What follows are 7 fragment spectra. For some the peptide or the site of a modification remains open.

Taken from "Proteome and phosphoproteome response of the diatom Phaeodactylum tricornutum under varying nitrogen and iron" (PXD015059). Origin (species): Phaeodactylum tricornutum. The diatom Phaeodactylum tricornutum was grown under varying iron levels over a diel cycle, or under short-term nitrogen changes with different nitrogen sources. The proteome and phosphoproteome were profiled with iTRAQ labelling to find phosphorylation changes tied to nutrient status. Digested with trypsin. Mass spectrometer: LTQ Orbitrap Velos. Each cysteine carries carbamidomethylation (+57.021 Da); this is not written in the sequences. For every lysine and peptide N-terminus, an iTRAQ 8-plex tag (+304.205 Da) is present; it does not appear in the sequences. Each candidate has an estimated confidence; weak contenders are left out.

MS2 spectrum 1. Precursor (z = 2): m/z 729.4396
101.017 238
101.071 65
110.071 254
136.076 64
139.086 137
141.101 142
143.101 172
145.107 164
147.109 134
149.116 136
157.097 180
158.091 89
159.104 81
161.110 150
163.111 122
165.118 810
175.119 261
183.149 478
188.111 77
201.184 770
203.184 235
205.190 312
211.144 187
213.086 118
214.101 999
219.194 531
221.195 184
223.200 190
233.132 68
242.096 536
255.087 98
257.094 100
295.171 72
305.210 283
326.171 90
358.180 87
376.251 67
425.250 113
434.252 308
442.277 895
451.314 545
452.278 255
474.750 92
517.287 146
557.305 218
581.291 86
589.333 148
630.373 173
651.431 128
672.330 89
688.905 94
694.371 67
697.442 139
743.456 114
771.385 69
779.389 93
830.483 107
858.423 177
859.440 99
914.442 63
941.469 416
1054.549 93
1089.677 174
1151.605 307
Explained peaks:
y_1 +K	451.314
y_3 +SL	651.431
b_1 +E	434.252
b_2 +M[+15.9949]	581.291
b_3 +L	694.371
b_2-CH4SO	517.287
b_3-CH4SO	630.373
b_4-CH4SO	743.456
b_5-CH4SO	830.483
prec-CH4SO++	697.442
tag ion	305.210
Proposed sequence: EM[+15.9949]LLSLK (45%)
Observed mass: 1456.865 Da

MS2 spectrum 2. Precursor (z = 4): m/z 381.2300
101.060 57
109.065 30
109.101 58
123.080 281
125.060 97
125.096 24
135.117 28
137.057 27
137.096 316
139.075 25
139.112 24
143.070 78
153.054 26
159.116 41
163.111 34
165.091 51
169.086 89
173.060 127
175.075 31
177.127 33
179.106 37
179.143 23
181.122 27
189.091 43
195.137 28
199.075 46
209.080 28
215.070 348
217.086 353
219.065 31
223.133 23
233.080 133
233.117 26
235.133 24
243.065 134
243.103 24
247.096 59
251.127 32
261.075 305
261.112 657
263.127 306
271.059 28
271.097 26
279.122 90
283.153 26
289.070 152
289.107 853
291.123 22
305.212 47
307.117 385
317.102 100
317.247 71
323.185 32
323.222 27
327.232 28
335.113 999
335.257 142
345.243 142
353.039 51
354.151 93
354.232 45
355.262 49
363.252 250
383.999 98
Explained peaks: nothing assigned
Proposed sequence: no peptide assigned
Observed mass: 1520.891 Da

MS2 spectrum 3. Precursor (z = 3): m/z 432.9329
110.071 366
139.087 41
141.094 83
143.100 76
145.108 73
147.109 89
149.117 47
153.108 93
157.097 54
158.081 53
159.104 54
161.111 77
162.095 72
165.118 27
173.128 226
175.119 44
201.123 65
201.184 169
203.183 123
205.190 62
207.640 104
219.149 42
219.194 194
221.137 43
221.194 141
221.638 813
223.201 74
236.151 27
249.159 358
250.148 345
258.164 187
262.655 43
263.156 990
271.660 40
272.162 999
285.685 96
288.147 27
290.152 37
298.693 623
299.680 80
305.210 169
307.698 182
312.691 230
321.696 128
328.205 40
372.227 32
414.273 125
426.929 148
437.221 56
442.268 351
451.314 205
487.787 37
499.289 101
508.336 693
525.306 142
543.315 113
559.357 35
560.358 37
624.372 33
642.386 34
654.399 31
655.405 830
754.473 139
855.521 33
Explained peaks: nothing assigned
Proposed sequence: unidentified
Observed mass: 1295.777 Da

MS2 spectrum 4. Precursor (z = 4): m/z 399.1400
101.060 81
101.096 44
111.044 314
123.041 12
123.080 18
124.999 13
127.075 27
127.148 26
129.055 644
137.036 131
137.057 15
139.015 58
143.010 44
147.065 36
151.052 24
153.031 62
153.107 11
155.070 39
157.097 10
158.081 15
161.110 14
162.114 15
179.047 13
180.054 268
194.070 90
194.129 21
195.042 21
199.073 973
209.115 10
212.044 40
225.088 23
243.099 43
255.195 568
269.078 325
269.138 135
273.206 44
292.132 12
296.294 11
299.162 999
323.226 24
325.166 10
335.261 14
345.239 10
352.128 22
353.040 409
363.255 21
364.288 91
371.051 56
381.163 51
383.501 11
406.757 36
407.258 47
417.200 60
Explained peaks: nothing assigned
Proposed sequence: unidentified
Observed mass: 1592.531 Da

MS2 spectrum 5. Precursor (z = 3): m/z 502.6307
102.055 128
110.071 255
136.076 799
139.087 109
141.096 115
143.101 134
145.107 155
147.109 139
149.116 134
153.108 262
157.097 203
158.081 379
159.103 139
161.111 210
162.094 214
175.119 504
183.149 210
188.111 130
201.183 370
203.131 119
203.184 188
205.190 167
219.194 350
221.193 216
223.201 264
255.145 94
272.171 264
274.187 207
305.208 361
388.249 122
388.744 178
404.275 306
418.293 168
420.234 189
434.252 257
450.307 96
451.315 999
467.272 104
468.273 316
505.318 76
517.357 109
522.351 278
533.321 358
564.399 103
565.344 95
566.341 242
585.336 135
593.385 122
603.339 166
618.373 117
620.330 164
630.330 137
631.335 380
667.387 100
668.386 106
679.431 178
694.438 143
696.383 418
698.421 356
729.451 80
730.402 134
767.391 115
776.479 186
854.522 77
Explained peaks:
y_1 +K	451.315
y_2 +D	566.341
y_3 +L	679.431
y_4 +P	776.479
y_4++	388.744
b_1 +Y	468.273
b_2 +Y	631.335
b_3 +V	730.402
a_2	603.339
imm(Y)	136.076
tag ion	305.208
Proposed sequence: YYVPLDK (90%)
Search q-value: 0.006; Observed mass: 1504.870 Da

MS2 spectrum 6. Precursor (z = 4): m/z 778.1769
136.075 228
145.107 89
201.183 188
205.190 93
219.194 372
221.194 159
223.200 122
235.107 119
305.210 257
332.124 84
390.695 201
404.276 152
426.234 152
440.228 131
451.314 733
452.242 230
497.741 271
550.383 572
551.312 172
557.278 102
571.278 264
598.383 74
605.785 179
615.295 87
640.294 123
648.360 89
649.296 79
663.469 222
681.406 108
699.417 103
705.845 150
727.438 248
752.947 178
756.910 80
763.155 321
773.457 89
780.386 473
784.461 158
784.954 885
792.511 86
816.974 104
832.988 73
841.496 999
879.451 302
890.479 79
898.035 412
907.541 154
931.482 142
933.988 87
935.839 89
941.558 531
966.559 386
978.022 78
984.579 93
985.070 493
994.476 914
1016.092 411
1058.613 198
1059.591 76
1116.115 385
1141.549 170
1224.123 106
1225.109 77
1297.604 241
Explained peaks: nothing assigned
Proposed sequence: no peptide assigned
Observed mass: 3108.678 Da

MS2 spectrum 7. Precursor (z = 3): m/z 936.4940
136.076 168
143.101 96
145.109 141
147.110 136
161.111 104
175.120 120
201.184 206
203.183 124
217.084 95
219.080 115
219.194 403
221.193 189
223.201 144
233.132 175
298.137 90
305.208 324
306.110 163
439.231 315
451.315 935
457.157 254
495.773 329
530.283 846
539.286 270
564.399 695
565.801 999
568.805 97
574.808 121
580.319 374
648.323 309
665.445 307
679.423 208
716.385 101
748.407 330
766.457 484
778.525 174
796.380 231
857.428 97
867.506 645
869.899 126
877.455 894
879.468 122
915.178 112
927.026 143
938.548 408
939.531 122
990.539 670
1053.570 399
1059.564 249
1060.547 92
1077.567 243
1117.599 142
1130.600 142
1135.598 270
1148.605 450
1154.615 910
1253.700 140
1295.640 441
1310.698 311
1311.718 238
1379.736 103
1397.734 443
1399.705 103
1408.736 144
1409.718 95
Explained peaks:
y_1 +K	451.315
y_2 +I	564.399
y_3 +T	665.445
y_4 +I	778.525
b_7	1135.598
b_11++	796.380
imm(Y)	136.076
tag ion	305.208
Proposed sequence: HYTITSQPEDDFYQITIK (90%)
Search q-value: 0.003; Observed mass: 2806.460 Da